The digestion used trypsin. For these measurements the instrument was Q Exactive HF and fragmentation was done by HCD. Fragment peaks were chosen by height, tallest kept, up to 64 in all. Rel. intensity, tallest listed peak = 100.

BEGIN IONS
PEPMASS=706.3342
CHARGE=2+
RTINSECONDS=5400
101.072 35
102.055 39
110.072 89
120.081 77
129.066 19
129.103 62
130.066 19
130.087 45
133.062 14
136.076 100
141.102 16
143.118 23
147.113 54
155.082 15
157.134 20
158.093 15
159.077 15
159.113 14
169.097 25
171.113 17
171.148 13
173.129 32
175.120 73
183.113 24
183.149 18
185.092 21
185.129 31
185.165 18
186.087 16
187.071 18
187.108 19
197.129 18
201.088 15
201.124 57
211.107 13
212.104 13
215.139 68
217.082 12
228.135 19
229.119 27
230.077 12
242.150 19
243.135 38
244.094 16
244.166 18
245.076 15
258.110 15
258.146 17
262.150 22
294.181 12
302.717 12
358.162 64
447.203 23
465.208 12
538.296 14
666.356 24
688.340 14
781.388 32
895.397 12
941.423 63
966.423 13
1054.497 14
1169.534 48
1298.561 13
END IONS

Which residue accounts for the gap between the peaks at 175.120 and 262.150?
They sit 87.030 apart, and that matches serine (S) (residue mass 87.032).

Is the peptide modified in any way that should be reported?
Yes, this peptide has carbamidomethylation on C5.

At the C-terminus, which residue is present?
Arginine (R).

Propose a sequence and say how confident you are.
LEDIC[Carbamidomethyl]DQYLSR, 99%

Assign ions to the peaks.
175.120 y1, 262.150 y2, 538.296 y4, 666.356 y5, 781.388 y6, 941.423 y7, 1054.497 y8, 1169.534 y9, 1298.561 y10, 243.135 b2, 358.162 b3, 158.093 y1-NH3, 215.139 a2, 101.072 imm(Q), 102.055 imm(E), 136.076 imm(Y)

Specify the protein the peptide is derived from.
U4/U6 small nuclear ribonucleoprotein Prp3 (prp-3, Q21486, Caenorhabditis elegans), residues 4 to 14.